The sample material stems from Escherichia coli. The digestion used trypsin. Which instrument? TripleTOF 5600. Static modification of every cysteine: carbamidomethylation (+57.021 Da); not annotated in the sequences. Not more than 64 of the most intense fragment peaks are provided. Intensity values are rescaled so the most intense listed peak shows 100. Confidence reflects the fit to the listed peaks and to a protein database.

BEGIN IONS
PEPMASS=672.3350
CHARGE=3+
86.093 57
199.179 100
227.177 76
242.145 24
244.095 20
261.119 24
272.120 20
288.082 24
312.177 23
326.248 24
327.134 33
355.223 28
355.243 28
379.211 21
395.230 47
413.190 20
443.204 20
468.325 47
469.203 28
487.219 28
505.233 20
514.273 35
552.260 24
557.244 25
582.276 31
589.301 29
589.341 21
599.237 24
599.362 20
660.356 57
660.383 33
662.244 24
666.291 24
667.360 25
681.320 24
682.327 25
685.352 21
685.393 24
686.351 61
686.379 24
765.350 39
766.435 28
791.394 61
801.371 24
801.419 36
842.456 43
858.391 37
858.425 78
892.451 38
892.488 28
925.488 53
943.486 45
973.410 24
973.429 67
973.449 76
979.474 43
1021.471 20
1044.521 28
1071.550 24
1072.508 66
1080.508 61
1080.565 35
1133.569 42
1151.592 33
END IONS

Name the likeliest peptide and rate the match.
LIQLMNETVDGDYQTFK
Certainty: almost certain
Other contenders: none

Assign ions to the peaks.
y3 = 395.230, y5 = 686.351, y6 = 801.371, y7 = 858.391, y8 = 973.429, y8^2+ = 487.219, y9 = 1072.508, b2 = 227.177, b4 = 468.325, b5 = 599.362, b7 = 842.456, b8 = 943.486, b8-H2O = 925.488, a2 = 199.179, internal-DGD = 288.082, imm(L/I) = 86.093

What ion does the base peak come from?
mz=199.179; ion=a2; description=the first 2 residues (LI), charge 1+, minus CO

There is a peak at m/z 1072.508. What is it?
At m/z 1072.508: y9, corresponding to the last 9 residues (VDGDYQTFK), charge 1+.